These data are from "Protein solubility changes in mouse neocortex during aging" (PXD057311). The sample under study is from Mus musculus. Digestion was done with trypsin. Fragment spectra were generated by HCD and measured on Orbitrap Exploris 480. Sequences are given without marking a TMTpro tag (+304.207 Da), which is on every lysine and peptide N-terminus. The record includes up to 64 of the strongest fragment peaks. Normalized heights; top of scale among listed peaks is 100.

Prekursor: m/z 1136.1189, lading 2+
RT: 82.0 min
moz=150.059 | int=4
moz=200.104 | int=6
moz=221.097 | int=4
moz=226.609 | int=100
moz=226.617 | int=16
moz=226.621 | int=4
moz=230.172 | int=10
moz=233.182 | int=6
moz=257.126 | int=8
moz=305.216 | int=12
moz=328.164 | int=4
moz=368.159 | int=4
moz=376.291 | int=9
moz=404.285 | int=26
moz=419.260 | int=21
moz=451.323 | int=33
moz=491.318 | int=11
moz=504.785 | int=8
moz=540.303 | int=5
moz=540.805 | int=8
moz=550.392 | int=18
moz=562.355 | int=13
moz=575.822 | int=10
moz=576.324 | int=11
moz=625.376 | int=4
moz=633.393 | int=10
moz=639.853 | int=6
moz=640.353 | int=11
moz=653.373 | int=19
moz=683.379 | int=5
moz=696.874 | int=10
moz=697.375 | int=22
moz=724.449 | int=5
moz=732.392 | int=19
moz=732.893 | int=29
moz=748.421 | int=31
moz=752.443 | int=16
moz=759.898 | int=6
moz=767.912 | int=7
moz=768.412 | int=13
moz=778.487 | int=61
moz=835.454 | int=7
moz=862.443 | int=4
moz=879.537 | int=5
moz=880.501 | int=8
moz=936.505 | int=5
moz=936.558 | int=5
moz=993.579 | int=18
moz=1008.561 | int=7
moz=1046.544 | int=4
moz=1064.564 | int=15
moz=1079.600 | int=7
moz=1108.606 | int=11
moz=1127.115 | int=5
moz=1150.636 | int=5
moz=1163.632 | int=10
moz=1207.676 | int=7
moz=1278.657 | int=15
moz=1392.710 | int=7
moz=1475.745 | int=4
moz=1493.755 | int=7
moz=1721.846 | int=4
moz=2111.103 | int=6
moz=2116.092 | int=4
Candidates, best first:
1) VSAADSTQVDGGTPMVK	99%
Molecular formula: C84[13C]14H165N21[15N]4O33S; Backbone bonds with an ion: 15 of 16; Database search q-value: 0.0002; Organism: Mus musculus; Observed mass: 2270.223 Da; Order not shown by the fragments: P14-M15
Explained peaks:
moz=150.059 | int=4 | ion=?
moz=200.104 | int=6 | ion=?
moz=221.097 | int=4 | ion=?
moz=226.609 | int=100 | ion=?
moz=226.617 | int=16 | ion=?
moz=226.621 | int=4 | ion=?
moz=230.172 | int=10 | ion=?
moz=233.182 | int=6 | ion=?
moz=257.126 | int=8 | ion=?
moz=305.216 | int=12 | ion=whole tag
moz=328.164 | int=4 | ion=?
moz=368.159 | int=4 | ion=?
moz=376.291 | int=9 | ion=a1
moz=404.285 | int=26 | ion=b1
moz=419.260 | int=21 | ion=?
moz=451.323 | int=33 | ion=y1
moz=491.318 | int=11 | ion=b2
moz=504.785 | int=8 | ion=?
moz=540.303 | int=5 | ion=?
moz=540.805 | int=8 | ion=?
moz=550.392 | int=18 | ion=y2
moz=562.355 | int=13 | ion=b3
moz=575.822 | int=10 | ion=?
moz=576.324 | int=11 | ion=?
moz=625.376 | int=4 | ion=?
moz=633.393 | int=10 | ion=b4
moz=639.853 | int=6 | ion=?
moz=640.353 | int=11 | ion=?
moz=653.373 | int=19 | ion=?
moz=683.379 | int=5 | ion=?
moz=696.874 | int=10 | ion=?
moz=697.375 | int=22 | ion=?
moz=724.449 | int=5 | ion=?
moz=732.392 | int=19 | ion=?
moz=732.893 | int=29 | ion=?
moz=748.421 | int=31 | ion=b5
moz=752.443 | int=16 | ion=?
moz=759.898 | int=6 | ion=?
moz=767.912 | int=7 | ion=?
moz=768.412 | int=13 | ion=?
moz=778.487 | int=61 | ion=y4
moz=835.454 | int=7 | ion=b6
moz=862.443 | int=4 | ion=?
moz=879.537 | int=5 | ion=y5
moz=880.501 | int=8 | ion=?
moz=936.505 | int=5 | ion=b7
moz=936.558 | int=5 | ion=y6
moz=993.579 | int=18 | ion=y7
moz=1008.561 | int=7 | ion=?
moz=1046.544 | int=4 | ion=b8-H2O
moz=1064.564 | int=15 | ion=b8
moz=1079.600 | int=7 | ion=?
moz=1108.606 | int=11 | ion=y8
moz=1127.115 | int=5 | ion=precursor-H2O++
moz=1150.636 | int=5 | ion=?
moz=1163.632 | int=10 | ion=b9
moz=1207.676 | int=7 | ion=y9
moz=1278.657 | int=15 | ion=b10
moz=1392.710 | int=7 | ion=b12
moz=1475.745 | int=4 | ion=b13-H2O
moz=1493.755 | int=7 | ion=b13
moz=1721.846 | int=4 | ion=b15
moz=2111.103 | int=6 | ion=?
moz=2116.092 | int=4 | ion=?